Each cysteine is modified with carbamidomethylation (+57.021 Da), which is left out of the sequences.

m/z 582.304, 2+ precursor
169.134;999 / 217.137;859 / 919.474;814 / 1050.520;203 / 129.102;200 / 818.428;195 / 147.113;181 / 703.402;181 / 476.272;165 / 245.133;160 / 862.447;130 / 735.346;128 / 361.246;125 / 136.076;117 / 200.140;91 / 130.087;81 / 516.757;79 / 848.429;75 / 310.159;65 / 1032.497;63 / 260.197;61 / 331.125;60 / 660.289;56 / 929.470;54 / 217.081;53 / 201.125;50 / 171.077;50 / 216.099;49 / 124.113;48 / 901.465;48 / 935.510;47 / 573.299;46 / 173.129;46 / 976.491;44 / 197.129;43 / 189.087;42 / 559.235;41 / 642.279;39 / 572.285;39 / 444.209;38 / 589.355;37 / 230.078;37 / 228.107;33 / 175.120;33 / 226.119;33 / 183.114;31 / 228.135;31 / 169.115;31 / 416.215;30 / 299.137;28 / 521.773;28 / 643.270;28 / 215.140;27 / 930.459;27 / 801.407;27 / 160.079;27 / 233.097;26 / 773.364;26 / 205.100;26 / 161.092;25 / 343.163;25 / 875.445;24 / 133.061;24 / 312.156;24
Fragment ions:
mz,ion
147.113,y1
260.197,y2
361.246,y3
476.272,y4
589.355,y5
703.402,y6
818.428,y7
919.474,y8
1050.520,y9
245.133,b2
129.102,y1-H2O
130.087,y1-NH3
801.407,y7-NH3
901.465,y8-H2O
1032.497,y9-H2O
516.757,y9-H2O^2
217.137,a2
573.299,precursor-H2O^2
189.087,TD-CO internal
197.129,TL-H2O internal
200.140,NI-CO internal
205.100,MT-CO internal
215.140,TL internal
217.081,TD internal
228.135,NI internal
230.078,DN internal
233.097,MT internal
331.125,TDN internal
343.163,DNI internal
444.209,TDNI internal
Candidates: {"LMTDNIDTLK": "99%"}
Intensity explained: 61%; Bond coverage: 9 of 9; Order taken from the database: none

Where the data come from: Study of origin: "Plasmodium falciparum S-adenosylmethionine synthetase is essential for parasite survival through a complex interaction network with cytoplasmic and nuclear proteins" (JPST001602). Recorded for this sample: organism: Plasmodium falciparum; strain: NF54; extract: streptavidin pull-down of biotinylated proteins; method: nanoLC-MS/MS Orbitrap Exploris 480 DDA positive mode. Enzyme used for proteolysis: trypsin. The technique used to fragment the peptides was HCD.